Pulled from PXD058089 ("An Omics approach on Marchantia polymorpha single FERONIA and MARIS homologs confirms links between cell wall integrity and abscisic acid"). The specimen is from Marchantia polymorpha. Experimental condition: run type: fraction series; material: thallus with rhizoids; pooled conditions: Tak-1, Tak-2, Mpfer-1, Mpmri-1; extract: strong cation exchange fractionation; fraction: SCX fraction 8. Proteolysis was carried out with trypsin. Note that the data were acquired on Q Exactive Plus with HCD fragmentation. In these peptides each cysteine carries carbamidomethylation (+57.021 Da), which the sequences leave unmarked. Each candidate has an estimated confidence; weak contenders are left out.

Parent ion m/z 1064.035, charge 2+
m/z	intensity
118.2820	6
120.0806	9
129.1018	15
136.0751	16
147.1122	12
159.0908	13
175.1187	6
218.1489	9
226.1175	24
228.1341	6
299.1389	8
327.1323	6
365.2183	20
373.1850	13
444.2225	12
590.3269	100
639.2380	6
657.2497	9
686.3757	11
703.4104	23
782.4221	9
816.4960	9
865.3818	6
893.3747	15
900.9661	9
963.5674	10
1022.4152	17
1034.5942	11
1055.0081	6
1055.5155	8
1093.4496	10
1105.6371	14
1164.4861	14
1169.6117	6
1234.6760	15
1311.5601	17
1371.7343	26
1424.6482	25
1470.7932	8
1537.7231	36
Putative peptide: YYNSEVHEAAFILPQFAK
Confidence in the match: 0.99
PTMs: none | Calculated mass: 2126.0473 Da | Bonds covered: 13 of 17 | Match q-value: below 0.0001
Peak annotations:
- 120.0806: imm(F)
- 129.1018: y1-H2O
- 136.0751: imm(Y)
- 147.1122: y1
- 218.1489: y2
- 226.1175: internal PQ
- 299.1389: a2
- 327.1323: b2
- 365.2183: y3
- 373.1850: internal PQF
- 444.2225: internal PQFA
- 590.3269: y5
- 639.2380: b5-H2O
- 657.2497: b5
- 686.3757: y12++
- 703.4104: y6
- 816.4960: y7
- 865.3818: a7
- 893.3747: b7
- 900.9661: y16++
- 963.5674: y8
- 1022.4152: b8
- 1034.5942: y9
- 1055.5155: precursor-NH3++
- 1093.4496: b9
- 1105.6371: y10
- 1164.4861: b10
- 1234.6760: y11
- 1311.5601: b11
- 1371.7343: y12
- 1424.6482: b12
- 1470.7932: y13
- 1537.7231: b13